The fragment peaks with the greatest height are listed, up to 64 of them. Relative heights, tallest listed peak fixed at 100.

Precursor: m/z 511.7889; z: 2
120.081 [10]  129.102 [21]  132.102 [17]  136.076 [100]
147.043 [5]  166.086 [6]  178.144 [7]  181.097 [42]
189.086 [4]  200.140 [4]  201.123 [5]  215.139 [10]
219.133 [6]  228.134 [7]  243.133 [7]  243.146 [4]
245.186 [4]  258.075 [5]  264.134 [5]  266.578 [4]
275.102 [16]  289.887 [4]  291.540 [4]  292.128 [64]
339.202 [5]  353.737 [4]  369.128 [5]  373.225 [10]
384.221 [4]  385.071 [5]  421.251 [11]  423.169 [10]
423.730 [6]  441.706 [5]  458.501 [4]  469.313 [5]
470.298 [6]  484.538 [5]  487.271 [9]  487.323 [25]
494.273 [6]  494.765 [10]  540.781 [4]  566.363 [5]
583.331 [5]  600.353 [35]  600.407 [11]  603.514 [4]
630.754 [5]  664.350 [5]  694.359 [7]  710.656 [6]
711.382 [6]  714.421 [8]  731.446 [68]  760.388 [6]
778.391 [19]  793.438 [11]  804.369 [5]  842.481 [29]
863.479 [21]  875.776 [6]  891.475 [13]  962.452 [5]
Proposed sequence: YQMLKNLL [0.99]
Modified residues: none
Calculated monoisotopic mass: 1021.5630 Da
Mass error: +0.2 ppm
Matched intensity: 59%
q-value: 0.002
Observed mass: 1021.563 Da
Labelled peaks: 132.10 y(1), 136.08 imm. Y, 200.14 int. NL-CO, 228.13 int. NL, 243.15 int. KN, 245.19 y(2), 264.13 a(2), 275.10 b(2)-NH3, 292.13 b(2), 373.23 int. MLK, 423.17 b(3), 469.31 y(4)-H2O, 470.30 y(4)-NH3, 487.27 int. MLKN, 487.32 y(4), 600.41 y(5), 664.35 b(5), 714.42 y(6)-NH3, 731.45 y(6), 778.39 b(6), 842.48 y(7)-NH3, 863.48 a(7), 891.48 b(7)

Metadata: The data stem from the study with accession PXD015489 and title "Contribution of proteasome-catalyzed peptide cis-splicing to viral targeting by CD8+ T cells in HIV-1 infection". The sample was prepared from Homo sapiens. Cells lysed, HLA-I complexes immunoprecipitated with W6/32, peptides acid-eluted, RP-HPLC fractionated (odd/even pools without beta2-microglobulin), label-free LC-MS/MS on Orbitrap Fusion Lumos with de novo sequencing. Sample details: strain: C8166; material: T cell line cells; treatment: HIV-1 IIIB infection; extract: HLA class I-bound peptides (W6/32 immunoprecipitation). Take into account that no protease digestion was applied to these peptides. MS instrument: Orbitrap Fusion Lumos.